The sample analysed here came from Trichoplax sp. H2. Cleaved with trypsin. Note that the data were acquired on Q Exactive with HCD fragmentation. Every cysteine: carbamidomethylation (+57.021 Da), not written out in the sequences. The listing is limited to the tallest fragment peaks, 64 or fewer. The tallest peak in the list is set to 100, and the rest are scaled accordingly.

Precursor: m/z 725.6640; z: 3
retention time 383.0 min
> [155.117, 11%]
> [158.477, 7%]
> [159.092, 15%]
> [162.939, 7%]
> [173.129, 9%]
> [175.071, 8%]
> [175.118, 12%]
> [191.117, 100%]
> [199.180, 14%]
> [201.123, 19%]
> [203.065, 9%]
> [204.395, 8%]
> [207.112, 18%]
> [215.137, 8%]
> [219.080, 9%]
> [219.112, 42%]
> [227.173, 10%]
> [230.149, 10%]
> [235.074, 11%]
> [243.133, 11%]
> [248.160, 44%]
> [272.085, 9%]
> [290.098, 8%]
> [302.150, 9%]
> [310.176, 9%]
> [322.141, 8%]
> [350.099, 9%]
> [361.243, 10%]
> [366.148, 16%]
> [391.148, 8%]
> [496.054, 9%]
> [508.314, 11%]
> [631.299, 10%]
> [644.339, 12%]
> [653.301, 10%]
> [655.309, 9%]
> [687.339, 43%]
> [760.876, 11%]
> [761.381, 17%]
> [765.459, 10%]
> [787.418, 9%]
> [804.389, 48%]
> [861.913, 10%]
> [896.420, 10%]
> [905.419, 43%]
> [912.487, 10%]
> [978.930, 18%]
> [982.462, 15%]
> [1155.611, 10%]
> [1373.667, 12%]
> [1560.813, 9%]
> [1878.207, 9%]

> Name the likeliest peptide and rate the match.
FAM[Oxidation]SDSFSMENFKEFLTK, 99%

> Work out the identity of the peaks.
248.160  y2
361.243  y3
508.314  y4
765.459  y6
1155.611  y9
1373.667  y11
687.339  y11^2
760.876  y12^2
804.389  y13^2
861.913  y14^2
905.419  y15^2
978.930  y16^2
219.112  b2
366.148  b3
230.149  y2-H2O
310.176  y5-H2O^2
896.420  y15-H2O^2
302.150  b3-CH4SO
191.117  a2
175.071  int(SD-CO)
203.065  int(SD)
215.137  int(LT)
219.080  int(AM[Oxidation])
235.074  int(M[Oxidation]S)
272.085  int(SDS-H2O)
290.098  int(SDS)
322.141  int(SFS)
350.099  int(M[Oxidation]SD)
761.381  y12^2 13C

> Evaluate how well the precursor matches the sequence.
We calculate m/z 725.6640, so the error is +0.1 ppm.